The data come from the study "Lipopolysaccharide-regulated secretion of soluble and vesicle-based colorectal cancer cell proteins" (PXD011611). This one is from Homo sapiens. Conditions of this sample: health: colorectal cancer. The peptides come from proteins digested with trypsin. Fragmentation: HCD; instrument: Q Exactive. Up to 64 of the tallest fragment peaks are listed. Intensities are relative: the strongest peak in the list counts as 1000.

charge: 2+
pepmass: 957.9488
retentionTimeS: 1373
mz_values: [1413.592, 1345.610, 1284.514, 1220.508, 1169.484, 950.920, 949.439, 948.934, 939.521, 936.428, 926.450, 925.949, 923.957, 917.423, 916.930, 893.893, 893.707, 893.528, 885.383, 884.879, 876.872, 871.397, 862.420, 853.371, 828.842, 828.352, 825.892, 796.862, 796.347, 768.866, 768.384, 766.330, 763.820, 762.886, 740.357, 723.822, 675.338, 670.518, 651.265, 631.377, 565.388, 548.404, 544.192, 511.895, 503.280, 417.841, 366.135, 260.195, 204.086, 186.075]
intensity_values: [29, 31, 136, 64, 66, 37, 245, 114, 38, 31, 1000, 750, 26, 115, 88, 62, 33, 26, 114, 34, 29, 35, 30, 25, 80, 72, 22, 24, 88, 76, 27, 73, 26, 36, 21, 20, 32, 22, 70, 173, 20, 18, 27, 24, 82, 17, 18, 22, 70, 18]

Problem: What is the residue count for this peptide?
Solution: 16 residues in total.

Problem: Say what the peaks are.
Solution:
| m/z | ion |
|---|---|
| 260.195 | y2+ |
| 503.280 | y4+ |
| 631.377 | y5+ |
| 768.384 | y13++ |
| 825.892 | y14++ |
| 651.265 | b5+ |
| 1169.484 | b10+ |
| 1284.514 | b11+ |
| 763.820 | b13++ |
| 828.352 | b14++ |
| 884.879 | b15++ |
| 1220.508 | b11-CH4SO+ |
| 925.949 | precursor-CH4SO++ |
| 948.934 | precursor-H2O++ |
| 949.439 | precursor-NH3++ |
| 926.450 | precursor-CH4SO++ 13C |

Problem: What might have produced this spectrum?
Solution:
  TYDRDNSGM[Oxidation]IDKNELK, 99%

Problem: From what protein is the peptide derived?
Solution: Programmed cell death protein 6 (PDCD6, O75340), residues 101 to 116.

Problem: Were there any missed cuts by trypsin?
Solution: The peptide has 2, after R4 and K12.

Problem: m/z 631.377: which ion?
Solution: That's y5+ at m/z 631.377, in other words the last 5 residues (KNELK), charge 1+.

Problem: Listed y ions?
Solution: y2, y4, y5, y13 and y14.